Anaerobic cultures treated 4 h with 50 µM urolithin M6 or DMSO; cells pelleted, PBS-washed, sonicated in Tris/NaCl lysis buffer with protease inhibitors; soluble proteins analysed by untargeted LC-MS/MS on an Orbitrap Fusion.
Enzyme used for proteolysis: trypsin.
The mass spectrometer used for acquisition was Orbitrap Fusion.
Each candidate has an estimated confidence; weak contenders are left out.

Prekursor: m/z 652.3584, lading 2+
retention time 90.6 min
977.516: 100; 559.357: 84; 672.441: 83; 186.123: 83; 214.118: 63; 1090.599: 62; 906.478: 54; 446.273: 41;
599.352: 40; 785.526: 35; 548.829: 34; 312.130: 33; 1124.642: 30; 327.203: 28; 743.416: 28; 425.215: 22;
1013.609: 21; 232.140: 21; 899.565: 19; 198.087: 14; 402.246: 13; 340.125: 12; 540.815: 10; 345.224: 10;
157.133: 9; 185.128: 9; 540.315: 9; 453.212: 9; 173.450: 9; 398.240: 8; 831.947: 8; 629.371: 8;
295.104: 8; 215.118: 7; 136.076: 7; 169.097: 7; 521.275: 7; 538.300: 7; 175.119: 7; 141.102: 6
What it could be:
- NVIAYNNLGIGR, 99%
Monoisotopic mass: 1302.7044 Da
Intensity explained: 48%
Order not fixed by the main ion series: N1-V2, N7-L8
Peak identities: 136.08 [imm Y], 157.13 [internal-IA-CO], 175.12 [y1], 185.13 [internal-IA], 186.12 [a2], 214.12 [b2], 232.14 [y2], 327.20 [b3], 345.22 [y3], 398.24 [b4], 402.25 [y4], 629.37 [y6], 743.42 [y7], 906.48 [y8], 977.52 [y9], 1090.60 [y10]